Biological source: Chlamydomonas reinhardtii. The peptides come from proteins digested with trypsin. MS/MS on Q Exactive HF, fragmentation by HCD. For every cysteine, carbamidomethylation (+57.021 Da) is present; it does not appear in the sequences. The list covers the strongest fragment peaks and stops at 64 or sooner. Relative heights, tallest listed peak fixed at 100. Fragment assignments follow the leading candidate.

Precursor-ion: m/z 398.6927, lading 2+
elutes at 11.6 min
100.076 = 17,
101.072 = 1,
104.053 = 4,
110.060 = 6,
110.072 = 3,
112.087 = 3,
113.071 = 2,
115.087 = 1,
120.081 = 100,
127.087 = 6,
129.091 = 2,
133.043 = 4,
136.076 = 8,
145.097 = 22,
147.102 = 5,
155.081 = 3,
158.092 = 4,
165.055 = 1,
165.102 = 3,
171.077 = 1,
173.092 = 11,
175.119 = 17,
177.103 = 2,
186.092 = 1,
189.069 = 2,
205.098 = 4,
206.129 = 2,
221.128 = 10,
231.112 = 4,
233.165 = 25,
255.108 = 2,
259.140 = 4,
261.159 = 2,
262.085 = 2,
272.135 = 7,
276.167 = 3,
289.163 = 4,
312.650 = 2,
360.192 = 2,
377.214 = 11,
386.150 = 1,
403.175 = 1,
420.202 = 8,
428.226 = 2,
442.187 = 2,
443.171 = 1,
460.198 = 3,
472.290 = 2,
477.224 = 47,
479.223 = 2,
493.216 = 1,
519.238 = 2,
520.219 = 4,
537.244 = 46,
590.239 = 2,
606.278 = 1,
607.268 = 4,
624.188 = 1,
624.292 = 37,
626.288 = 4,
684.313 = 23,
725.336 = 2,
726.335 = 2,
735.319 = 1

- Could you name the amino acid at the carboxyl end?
  It is arginine (R).

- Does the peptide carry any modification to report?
  No reportable modification.

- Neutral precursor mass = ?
  Taking the proton mass 1.00728 off the m/z and then multiplying by 2 gives 795.371 Da.

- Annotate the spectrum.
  [(175.119, "y1"), (289.163, "y2"), (420.202, "y3"), (477.224, "y4"), (624.292, "y5"), (312.650, "y5^2"), (725.336, "y6"), (173.092, "b2"), (158.092, "y1-NH3"), (272.135, "y2-NH3"), (403.175, "y3-NH3"), (460.198, "y4-NH3"), (607.268, "y5-NH3"), (155.081, "b2-H2O"), (145.097, "a2"), (177.103, "int. FG-CO"), (189.069, "int. GM"), (205.098, "int. FG"), (104.053, "imm M"), (112.087, "imm R-NH3"), (120.081, "imm F")]

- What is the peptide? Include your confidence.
  ATFGMNR
How sure: near certain, 99%

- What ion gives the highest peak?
  That's imm F at m/z 120.081, in other words the immonium ion of phenylalanine.